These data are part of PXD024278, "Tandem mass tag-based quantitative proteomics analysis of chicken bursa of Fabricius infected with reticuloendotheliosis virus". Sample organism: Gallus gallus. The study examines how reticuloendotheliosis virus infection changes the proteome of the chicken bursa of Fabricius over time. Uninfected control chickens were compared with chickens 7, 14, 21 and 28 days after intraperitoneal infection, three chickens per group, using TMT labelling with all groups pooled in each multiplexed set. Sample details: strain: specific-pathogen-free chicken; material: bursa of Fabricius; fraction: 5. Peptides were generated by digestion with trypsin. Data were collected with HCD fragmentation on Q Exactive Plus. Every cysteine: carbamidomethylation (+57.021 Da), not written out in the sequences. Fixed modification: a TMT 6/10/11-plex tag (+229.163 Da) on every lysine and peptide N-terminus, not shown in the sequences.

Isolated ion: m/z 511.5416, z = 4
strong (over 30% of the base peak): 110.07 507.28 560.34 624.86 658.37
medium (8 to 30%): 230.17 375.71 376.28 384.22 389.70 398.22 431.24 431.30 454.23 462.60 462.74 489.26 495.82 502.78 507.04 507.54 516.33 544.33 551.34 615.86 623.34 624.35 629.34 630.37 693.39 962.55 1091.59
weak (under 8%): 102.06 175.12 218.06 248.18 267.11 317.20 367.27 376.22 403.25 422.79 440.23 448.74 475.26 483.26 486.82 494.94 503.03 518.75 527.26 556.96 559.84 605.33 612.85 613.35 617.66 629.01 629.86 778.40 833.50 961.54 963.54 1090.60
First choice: SNLNHEEEQKK
Certainty: 0.99
Other possibilities: n/a
Mods: only the fixed ones; Formula: C79[13C]12H150N21[15N]3O28; Calculated mass: 2042.1365 Da; Precursor error: +0.4 ppm; Matched intensity: 80%; Cleavages seen: 10 of 10; From protein: Kinetochore protein SPC25 (SPC25, A0A8V0ZXG0)
Fragment annotation: imm. E 102.06, imm. H 110.07, cleaved tag 230.17, internal HE 267.11, b1 317.20, y2++ 367.27, y8++++ 375.71, y1 376.28, b5-NH3++ 389.70, b5++ 398.22, a2 403.25, y3-NH3++ 422.79, b2 431.24, y3++ 431.30, b6-NH3++ 454.23, y7+++ 462.60, b6++ 462.74, y4-H2O++ 486.82, y4++ 495.82, p-H2O++++ 507.04, p-NH3++++ 507.28, p-NH3++++ iso1 507.54, a3 516.33, b7-NH3++ 518.75, b7++ 527.26, b3 544.33, y5-H2O++ 551.34, y5++ 560.34, y6-H2O++ 615.86, y6++ 624.86, a4 630.37, b4 658.37, y7++ 693.39, b5-NH3 778.40